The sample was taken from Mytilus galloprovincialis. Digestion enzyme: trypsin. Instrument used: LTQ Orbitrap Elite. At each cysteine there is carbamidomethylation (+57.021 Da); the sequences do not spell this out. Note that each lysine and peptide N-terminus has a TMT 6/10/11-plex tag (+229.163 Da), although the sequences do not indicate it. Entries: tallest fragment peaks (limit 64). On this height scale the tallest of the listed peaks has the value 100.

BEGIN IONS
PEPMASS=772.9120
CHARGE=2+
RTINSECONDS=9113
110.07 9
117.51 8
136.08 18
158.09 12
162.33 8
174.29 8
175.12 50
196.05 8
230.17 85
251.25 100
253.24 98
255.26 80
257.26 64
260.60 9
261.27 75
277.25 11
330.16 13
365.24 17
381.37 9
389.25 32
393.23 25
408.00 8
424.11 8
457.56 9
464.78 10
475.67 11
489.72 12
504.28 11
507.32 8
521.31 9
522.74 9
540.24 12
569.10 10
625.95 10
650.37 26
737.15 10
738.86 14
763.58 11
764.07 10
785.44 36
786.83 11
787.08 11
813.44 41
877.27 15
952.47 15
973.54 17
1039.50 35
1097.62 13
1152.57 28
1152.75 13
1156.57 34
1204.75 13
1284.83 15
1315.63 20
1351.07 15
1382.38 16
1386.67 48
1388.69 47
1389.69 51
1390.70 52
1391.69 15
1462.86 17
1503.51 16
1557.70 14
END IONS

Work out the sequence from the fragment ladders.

Neutral mass 1543.809 Da (precursor m/z 772.9120, 2+).

y ladder from the C-terminus, baseline water + proton = 19.018:
y1 175.12: +156.10 = R
y3 389.25: +214.13 = a gap that could be L/I + T
y4 504.28: +115.03 = D
y? 952.47: +448.19 = an open gap
y? 1039.50: +87.03 = S
Spacing between the final y ion and MH+: 505.32 = a gap that could be L/I + Y, after taking off the terminal +229.16

b series, read from the N-terminus, beginning at a proton (1.007):
b1 393.23: +392.22 = Y with the terminal +229.16
b? 650.37: +257.14 = a gap that could be R + T
b? 813.44: +163.07 = Y
b? 1156.57: +343.13 = an open gap
From: last b ion; to: whole peptide (MH+ - H2O); difference: 370.24 = an open gap

Between the cleavages of b 393.23 and y 1039.50, by the precursor mass: 113.09 = L/I
Between the cleavages of b 650.37 and y 952.47, by the precursor mass: 57.02 = G
Between the cleavages of b 813.44 and y 504.28, by the precursor mass: 228.10 = a gap that could be D + L/I, or E + V, or M + P, or N + N

Together the steps give YLSGY{228.10}D{214.13}R, with each open stretch written as its mass. Any L could be I.

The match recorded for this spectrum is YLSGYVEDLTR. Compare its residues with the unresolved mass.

The gap of 228.10 is VE, calculated 228.111.
The gap of 214.13 is LT, calculated 214.132.
The peptide's calculated mass is 1543.809 Da.

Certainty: 99%
Matched peaks: 175.12 y1 +R, 389.25 y3 +LT, 504.28 y4 +D, 952.47 y8, 1039.50 y9 +S, 393.23 b1 +Y, 650.37 b4 +LSG, 813.44 b5 +Y, 1156.57 b8 +VED, 158.09 y1-NH3, 365.24 a1, 785.44 a5, 330.16 int(DLT), 136.08 immonium Y, 230.17 cleaved tag